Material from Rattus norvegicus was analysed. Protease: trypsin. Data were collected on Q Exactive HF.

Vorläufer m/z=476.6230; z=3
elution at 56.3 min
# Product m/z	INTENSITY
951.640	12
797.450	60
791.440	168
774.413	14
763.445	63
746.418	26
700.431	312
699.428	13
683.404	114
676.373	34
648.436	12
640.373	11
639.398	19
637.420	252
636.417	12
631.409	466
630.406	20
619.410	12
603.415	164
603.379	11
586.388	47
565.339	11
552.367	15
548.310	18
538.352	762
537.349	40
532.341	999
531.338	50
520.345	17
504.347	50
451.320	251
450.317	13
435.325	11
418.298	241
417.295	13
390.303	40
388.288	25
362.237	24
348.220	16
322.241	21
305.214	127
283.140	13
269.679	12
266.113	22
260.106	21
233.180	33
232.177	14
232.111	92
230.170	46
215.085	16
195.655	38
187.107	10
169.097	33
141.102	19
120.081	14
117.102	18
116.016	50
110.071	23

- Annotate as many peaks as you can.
  y1 (451.320), y2 (538.352), y2++ (269.679), y3 (637.420), y4 (797.450), b1 (418.298), b2 (532.341), b3 (631.409), b4 (791.440), y2-H2O (520.345), y3-H2O (619.410), b4-NH3 (774.413), a1 (390.303), a2 (504.347), a3 (603.415), a4 (763.445), internal VS-H2O (169.097), internal VS (187.107), internal VC[Carbamidomethyl]-CO (232.111), internal VC[Carbamidomethyl] (260.106), cleaved tag (305.214)

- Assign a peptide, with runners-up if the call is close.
  1) [TMTpro]-LNVC[Carbamidomethyl]VSK[TMTpro], probability 99%

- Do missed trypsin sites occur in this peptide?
  No missed sites.

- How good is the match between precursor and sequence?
  m/z (calc) = 476.6227; error = +0.6 ppm.

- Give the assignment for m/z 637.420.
  That's y3 at m/z 637.420, in other words the last 3 residues (VSK), charge 1+.